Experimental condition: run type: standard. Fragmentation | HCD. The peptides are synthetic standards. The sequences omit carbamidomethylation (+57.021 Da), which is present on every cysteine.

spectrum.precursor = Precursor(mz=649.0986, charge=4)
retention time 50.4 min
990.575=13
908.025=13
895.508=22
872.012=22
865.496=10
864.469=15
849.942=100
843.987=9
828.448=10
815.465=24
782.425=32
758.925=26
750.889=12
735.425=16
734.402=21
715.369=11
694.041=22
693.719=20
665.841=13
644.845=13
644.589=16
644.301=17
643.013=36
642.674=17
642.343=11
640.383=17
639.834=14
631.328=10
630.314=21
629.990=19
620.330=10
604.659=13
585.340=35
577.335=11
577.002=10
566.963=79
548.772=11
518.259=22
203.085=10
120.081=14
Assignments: 665.841 y10^2, 715.369 y11^2 +V, 750.889 y12^2 +A, 849.942 y14^2 +PT, 566.963 y14^3, 604.659 y15^3 +L, 693.719 y18^3 +PGL, 782.425 b7, 895.508 b8 +L, 644.589 prec-H2O^4, 644.845 prec-NH3^4
Top candidate: LCLQPGLLPTAVYLPHWERSSR
Certainty: 90%
Modifications: only the fixed ones
Elemental formula: C118H185N33O31S
Explained intensity: 40%
Observed mass: 2592.365 Da